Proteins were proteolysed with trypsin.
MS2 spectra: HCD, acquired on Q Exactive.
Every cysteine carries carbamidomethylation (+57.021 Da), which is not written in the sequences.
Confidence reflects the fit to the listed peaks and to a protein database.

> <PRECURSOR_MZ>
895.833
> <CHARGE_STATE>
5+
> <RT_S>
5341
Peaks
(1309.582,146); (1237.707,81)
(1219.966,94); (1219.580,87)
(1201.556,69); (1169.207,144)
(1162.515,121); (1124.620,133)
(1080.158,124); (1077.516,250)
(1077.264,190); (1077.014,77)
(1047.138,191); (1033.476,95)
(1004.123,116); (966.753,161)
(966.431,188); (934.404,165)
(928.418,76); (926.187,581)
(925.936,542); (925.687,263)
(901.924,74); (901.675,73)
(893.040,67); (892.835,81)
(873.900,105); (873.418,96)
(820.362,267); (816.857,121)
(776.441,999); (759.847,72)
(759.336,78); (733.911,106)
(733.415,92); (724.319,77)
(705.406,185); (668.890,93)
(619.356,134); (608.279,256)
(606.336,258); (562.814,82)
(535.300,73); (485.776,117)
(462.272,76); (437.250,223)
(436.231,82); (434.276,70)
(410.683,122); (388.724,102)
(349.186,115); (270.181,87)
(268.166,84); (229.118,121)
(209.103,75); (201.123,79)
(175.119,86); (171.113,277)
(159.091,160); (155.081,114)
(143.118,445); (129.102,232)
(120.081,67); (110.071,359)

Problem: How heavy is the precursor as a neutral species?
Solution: Applying (m/z − 1.00728) × 5 yields 4474.129 Da.

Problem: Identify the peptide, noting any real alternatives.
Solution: AVVAQHVAPPPGIVEIDSEKFACQWLN(deam)AHFEVNPDCSVSR [very likely]

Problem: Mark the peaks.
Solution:
y1+ +R 175.119
y5+ 608.279
y7+ +PD 820.362
y7++ 410.683
y8+ +N 934.404
y9+ +V 1033.476
y10+ +E 1162.515
y11+ +F 1309.582
y13++ +AH 759.336
y14++ +N(deam) 816.857
y16++ +WL 966.431
y25+++ 1004.123
y26+++ +E 1047.138
y27+++ +V 1080.158
y30+++ +PGI 1169.207
y31+++ +P 1201.556
b2+ +AV 171.113
b3+ +V 270.181
b6+ +AQH 606.336
b7+ +V 705.406
b8+ +A 776.441
b8++ 388.724
b9++ +P 437.250
b10++ +P 485.776
b12+ +PG 1124.620
b12++ 562.814
b13+ +I 1237.707
b13++ 619.356
b14++ +V 668.890
b15++ +E 733.415
a2+ 143.118
int PG 155.081
int VE-CO 201.123
int AH 209.103
int VE 229.118
int VAP 268.166
int PPPG 349.186
int VAQH 436.231
int PPPGI 462.272
H immonium 110.071
F immonium 120.081
W immonium 159.091
b15++ isotope 733.911

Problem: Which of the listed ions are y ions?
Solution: y1, y5, y7, y8, y9, y10, y11, y13, y14, y16, y25, y26, y27, y30 and y31.

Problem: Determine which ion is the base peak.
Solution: The peak at m/z 776.441 comes from b8+, that is, the first 8 residues (AVVAQHVA), charge 1+.